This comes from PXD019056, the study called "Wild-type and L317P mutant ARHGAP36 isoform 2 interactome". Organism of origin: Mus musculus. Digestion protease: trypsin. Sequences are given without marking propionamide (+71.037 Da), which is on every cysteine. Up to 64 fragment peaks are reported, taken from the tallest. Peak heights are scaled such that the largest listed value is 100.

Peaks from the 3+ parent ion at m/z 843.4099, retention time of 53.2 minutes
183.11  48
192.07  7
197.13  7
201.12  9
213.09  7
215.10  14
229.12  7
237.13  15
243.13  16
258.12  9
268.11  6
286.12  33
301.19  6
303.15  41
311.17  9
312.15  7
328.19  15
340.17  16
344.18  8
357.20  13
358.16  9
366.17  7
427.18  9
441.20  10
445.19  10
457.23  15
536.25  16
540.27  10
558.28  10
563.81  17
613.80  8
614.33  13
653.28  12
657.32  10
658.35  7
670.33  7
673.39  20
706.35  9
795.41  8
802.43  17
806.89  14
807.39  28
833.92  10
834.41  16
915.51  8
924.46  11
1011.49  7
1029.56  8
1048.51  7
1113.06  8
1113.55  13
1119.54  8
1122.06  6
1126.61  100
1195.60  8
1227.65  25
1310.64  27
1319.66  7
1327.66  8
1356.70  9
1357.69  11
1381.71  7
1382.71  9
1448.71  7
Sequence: CKPVN(-nh3)TFVHESLADVQAVCSQK
Confidence in the match: 0.35
Fragment assignments:
303.15  b2
286.12  b2-17
834.41  y7
340.17  b6-18^2
536.25  y4
1113.55  y20^2
833.92  y15-18^2
706.35  y6
1119.54  y10
1448.71  y13
366.17  internal VHE
1319.66  y12
1048.51  y9